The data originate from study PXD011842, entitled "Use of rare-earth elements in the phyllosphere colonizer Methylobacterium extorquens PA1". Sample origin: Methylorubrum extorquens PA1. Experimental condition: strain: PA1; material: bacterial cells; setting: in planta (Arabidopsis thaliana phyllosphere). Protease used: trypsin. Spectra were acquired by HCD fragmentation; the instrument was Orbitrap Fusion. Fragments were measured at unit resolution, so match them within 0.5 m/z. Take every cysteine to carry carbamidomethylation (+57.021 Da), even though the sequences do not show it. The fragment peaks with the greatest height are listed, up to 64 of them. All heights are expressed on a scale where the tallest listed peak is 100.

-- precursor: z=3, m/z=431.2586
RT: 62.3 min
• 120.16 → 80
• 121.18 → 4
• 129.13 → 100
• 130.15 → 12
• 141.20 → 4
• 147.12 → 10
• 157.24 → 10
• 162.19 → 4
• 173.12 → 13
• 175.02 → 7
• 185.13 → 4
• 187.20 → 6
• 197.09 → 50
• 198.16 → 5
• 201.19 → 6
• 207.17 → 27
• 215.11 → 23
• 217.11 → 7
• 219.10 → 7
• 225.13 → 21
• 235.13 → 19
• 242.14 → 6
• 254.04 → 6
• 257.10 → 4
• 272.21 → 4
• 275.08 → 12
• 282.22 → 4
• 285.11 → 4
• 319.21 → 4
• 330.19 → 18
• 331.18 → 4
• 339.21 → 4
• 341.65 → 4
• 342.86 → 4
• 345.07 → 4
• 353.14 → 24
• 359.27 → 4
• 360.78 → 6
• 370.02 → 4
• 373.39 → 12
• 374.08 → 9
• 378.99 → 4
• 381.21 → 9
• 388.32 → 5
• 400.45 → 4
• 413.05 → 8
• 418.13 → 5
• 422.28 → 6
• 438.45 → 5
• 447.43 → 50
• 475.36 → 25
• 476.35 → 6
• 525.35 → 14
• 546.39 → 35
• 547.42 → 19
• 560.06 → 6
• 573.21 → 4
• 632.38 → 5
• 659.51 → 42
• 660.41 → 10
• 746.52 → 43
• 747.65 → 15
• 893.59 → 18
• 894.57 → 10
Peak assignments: 147.12 = y1 | 388.32 = y3 | 475.36 = y4 | 546.39 = y5 | 659.51 = y6 | 330.19 = y6^2+ | 746.52 = y7 | 893.59 = y8 | 447.43 = y8^2+ | 525.35 = y10^2+ | 129.13 = y1-H2O | 225.13 = b2-H2O | 282.22 = b3-H2O | 381.21 = b4-H2O | 272.21 = a3 | 374.08 = y7^2+ or b7^2+ | 120.16 = imm. F | 476.35 = y4 isotope | 660.41 = y6 isotope | 747.65 = y7 isotope | 894.57 = y8 isotope
Proposed peptides:
- ELGVFSLASIKK (prob. 99%)
Molecular formula: C60H102N14O17; Matched intensity: 58%; Backbone bonds with an ion: 8 of 11; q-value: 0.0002